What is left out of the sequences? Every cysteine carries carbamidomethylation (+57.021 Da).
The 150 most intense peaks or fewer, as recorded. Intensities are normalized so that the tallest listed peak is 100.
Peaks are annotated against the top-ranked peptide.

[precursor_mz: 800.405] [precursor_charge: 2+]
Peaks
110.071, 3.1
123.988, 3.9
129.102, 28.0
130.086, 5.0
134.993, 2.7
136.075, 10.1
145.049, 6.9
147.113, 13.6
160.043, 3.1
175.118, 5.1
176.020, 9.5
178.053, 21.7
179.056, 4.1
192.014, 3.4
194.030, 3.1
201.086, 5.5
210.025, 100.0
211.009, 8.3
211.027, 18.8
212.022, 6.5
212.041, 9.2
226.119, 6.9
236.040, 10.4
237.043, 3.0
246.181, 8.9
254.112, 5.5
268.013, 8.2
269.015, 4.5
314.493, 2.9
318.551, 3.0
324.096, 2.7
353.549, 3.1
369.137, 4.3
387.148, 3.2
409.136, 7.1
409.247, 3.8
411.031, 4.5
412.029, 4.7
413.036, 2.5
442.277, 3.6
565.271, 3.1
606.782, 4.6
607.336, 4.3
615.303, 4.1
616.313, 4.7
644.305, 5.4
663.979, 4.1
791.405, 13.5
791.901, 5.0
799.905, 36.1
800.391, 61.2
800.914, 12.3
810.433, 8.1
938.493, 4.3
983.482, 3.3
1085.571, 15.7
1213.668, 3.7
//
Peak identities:
- y1-H2O, 129.102
- y9, 1085.571
- y1, 147.113
- precursor-H2O(2+), 791.405
- imm(Y), 136.075
- y2, 246.181
- y7, 810.433
- b2, 201.086
- b3-H2O, 254.112
- b6-H2O, 644.305
- y1-NH3, 130.086
- precursor-H2O(2+) 13C, 791.901
- y10(2+), 607.336
- b4-H2O, 369.137
- y8, 938.493
- y3, 409.247
- y10, 1213.668
- b4, 387.148
Top hit: EAADKFQSSNLYVK - confident
Mods: none
Chemical formula: C71H110N18O24
Theoretical neutral mass: 1598.7940 Da
Intensity explained: 26%
Bonds covered: 8 of 13
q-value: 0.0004
Protein: Polyadenylate-binding protein 2 (PAB2, P42731)
Precursor neutral mass: 1598.795 Da

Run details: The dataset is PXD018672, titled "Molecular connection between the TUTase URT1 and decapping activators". Taxon: Arabidopsis thaliana. Protease used: trypsin.